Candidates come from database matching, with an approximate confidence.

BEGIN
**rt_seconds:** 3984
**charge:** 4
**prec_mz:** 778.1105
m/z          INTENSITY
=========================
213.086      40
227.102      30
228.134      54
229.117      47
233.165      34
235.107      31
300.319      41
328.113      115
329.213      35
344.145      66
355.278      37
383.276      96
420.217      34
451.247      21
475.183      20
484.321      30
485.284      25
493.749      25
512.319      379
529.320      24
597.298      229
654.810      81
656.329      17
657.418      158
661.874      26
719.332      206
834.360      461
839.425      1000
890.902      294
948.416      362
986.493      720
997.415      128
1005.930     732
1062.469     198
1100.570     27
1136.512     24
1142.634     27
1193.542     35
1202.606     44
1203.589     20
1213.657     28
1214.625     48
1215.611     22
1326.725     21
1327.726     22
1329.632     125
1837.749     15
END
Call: RIIEPDDFLDDLDDEDYEEDTPKRR (confidence 99%)
Elemental formula: C132H201N35O52
Monoisotopic mass: 3108.4160 Da
Mass error: -1.0 ppm
Intensity explained: 91%
Source protein: Zinc finger protein ubi-d4 (Dpf2, Q61103)
Organism: Mus musculus
Residues whose order the peaks leave open: R1-I3, P5-D7, Y17-E18, E19-D20, T21-R25
Identified fragments: y_5 = 657.418, y_5++ = 329.213, y_7++ = 451.247, y_9++ = 597.298, y_10++ = 654.810, y_11++ = 719.332, y_13++ = 834.360, y_14++ = 890.902, y_15++ = 948.416, y_16++ = 1005.930, y_17++ = 1062.469, b_3 = 383.276, b_4 = 512.319, b_7 = 839.425, b_7++ = 420.217, b_8 = 986.493, b_8++ = 493.749, b_11 = 1329.632, y_16-NH3++ = 997.415, a_3 = 355.278, a_4 = 484.321, internal PD = 213.086, internal EP = 227.102, internal LD = 229.117, internal PDD = 328.113, internal LDD = 344.145, internal PDDF = 475.183

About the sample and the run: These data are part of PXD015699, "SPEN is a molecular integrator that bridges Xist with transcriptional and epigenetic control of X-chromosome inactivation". Source organism: Mus musculus. Conditions of this sample: material: nuclear extract; extract: GFP-trap immunoprecipitate. The digestion used trypsin. Instrument used: Q Exactive HF-X. Fragmentation used: HCD.